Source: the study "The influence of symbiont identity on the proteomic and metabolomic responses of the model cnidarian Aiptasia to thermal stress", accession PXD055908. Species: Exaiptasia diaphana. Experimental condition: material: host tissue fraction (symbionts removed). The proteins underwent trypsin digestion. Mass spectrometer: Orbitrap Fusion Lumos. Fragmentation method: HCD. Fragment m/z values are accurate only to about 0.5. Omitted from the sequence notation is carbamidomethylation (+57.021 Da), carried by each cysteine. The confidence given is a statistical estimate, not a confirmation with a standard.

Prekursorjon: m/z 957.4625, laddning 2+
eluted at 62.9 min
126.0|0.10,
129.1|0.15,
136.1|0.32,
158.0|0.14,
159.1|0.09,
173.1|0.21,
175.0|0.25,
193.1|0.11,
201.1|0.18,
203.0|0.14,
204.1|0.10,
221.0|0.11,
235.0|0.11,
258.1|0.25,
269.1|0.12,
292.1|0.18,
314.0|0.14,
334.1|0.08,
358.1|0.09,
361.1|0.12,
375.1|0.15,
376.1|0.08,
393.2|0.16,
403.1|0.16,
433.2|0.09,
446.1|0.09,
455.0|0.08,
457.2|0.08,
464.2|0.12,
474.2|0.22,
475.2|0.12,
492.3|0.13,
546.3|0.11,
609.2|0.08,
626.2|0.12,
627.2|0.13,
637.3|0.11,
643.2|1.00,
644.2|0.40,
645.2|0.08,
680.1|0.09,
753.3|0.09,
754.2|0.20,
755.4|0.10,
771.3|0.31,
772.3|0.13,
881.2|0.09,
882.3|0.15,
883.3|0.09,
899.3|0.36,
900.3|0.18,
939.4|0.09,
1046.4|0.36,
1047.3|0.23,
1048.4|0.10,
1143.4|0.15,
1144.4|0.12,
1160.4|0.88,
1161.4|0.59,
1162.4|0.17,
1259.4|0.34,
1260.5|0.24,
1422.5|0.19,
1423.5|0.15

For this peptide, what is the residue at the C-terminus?
Arginine, R.

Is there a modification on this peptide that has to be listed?
No, none to report.

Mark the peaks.
643.2 is y6, 1160.4 is y10, 1161.4 is y10 13C, 644.2 is y6 13C, 899.3 is y8, 1046.4 is y9, 1259.4 is y11, 136.1 is imm. Y, 771.3 is y7, 258.1 is b3, 175.0 is y1, 1260.5 is y11 13C, 1047.3 is y9 13C, 474.2 is b5-H2O, 173.1 is a2, 754.2 is b7, 1422.5 is y12, 201.1 is b2, 900.3 is y8 13C, 393.2 is a4, 403.1 is b4-H2O, 1423.5 is y12 13C, 375.1 is y3, 1143.4 is b10, 882.3 is y8-NH3, 158.0 is y1-NH3, 627.2 is a6, 492.3 is b5, 772.3 is y7 13C, 1144.4 is b10 13C, 626.2 is y6-NH3, 464.2 is a5, 546.3 is y5, 637.3 is b6-H2O, 755.4 is b7 13C, 883.3 is y8-NH3 13C, 358.1 is y3-NH3, 753.3 is y7-H2O

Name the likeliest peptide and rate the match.
SLGYAYVNFQQPGNAER
ID confidence: high, 99%

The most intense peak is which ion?
m/z 643.2 is labelled y6, which refers to the last 6 residues (PGNAER), charge 1+.

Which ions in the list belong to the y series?
y1, y3, y5, y6, y7, y8, y9, y10, y11 and y12.

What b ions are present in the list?
b2, b3, b5, b7 and b10.

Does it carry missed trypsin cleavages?
None were missed.